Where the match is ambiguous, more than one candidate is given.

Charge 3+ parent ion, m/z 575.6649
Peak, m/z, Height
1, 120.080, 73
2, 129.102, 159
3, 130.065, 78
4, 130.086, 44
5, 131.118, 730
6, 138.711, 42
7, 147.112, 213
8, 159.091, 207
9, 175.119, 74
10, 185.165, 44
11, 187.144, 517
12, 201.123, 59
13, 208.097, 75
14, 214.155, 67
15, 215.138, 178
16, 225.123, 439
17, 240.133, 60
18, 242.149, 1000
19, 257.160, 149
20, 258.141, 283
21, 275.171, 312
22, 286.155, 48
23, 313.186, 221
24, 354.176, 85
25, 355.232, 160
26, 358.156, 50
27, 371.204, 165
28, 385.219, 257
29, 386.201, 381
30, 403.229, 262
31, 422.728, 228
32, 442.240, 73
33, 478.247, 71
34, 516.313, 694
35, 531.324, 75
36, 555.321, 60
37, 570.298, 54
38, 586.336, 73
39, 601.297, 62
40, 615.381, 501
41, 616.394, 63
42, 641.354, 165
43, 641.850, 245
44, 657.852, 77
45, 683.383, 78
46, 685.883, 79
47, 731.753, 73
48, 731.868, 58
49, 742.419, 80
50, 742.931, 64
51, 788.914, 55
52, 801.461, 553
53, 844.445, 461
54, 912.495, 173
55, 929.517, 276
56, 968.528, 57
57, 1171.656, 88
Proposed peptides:
1. LQLAQK[GG]QWVLQQK (confidence 0.99)
Formula: C78H129N23O21; Calculated monoisotopic mass: 1723.9733 Da; Precursor mass error: -0.3 ppm; Intensity explained: 67%; Bond coverage: 10 of 12; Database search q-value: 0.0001; Protein: Outer kinetochore KNL1 complex subunit ZWINT (Zwint, Q9CQU5); Organism: Mus musculus; Precursor neutral mass: 1723.973 Da; Order taken from the database: L1-Q2, A4-Q5
What each peak is:
129.10 y1-H2O
130.09 y1-NH3
147.11 y1
159.09 W immonium
214.16 a2
225.12 b2-NH3
242.15 b2
257.16 y2-H2O
258.14 y2-NH3
275.17 y2
286.16 int(WV)
313.19 int(QLA)
355.23 b3
371.20 int(QK[GG])
385.22 y3-H2O
386.20 y3-NH3
403.23 y3
442.24 int(AQK[GG])
516.31 y4
555.32 int(LAQK[GG])
570.30 int(AQK[GG]Q)
586.34 y8++
615.38 y5
641.85 y9-NH3++
685.88 y10++
742.42 y11++
801.46 y6
912.50 y7-NH3
929.52 y7
1171.66 y8

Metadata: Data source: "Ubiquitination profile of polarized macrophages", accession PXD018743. organism=Mus musculus. Sample conditions: material: macrophages; treatment: interleukin-4; extract: K-ε-GG ubiquitin remnant peptide enrichment. Proteolytic enzyme: trypsin. Tandem mass spectra were obtained on Q Exactive by means of HCD fragmentation.